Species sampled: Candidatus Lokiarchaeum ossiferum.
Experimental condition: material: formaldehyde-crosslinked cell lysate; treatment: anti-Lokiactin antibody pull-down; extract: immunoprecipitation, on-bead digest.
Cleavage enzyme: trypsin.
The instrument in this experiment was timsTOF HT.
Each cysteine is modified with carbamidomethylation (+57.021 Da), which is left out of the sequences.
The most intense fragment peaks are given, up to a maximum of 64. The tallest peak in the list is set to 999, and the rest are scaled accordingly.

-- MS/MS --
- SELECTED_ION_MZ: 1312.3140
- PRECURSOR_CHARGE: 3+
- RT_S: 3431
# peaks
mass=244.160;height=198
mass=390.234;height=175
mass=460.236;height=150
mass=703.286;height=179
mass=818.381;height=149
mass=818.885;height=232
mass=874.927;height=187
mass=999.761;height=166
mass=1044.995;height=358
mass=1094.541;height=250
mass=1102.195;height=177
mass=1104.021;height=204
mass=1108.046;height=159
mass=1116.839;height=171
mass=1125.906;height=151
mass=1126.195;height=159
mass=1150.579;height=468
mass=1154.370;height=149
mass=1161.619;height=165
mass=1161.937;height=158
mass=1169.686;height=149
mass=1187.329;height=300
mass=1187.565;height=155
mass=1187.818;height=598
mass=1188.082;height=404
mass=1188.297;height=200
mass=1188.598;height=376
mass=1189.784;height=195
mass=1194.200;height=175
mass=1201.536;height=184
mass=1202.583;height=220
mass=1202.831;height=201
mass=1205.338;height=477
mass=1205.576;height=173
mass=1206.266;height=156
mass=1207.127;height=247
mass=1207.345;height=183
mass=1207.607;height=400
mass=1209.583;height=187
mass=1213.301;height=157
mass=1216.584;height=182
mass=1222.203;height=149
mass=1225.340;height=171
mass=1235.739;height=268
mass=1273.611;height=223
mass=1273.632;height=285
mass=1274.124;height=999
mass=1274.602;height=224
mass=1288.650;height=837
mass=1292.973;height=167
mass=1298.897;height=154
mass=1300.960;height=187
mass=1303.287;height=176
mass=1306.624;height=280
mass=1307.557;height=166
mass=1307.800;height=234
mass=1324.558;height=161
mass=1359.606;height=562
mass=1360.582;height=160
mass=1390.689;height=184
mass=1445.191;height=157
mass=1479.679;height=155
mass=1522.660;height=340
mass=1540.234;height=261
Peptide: EVHYVYEDQLLPTTQDGVVIIYPDQYESTYQTK
Match confidence: 60%
Fragment annotation:
818.381: y13++
818.885: y13++ M+1
874.927: y14++
1150.579: b20++
1207.127: b21++
1216.584: y21-NH3++
1273.611: y22++
1288.650: b22++
1306.624: precursor-NH3+++
1359.606: y11+
1522.660: y12+
1540.234: b26++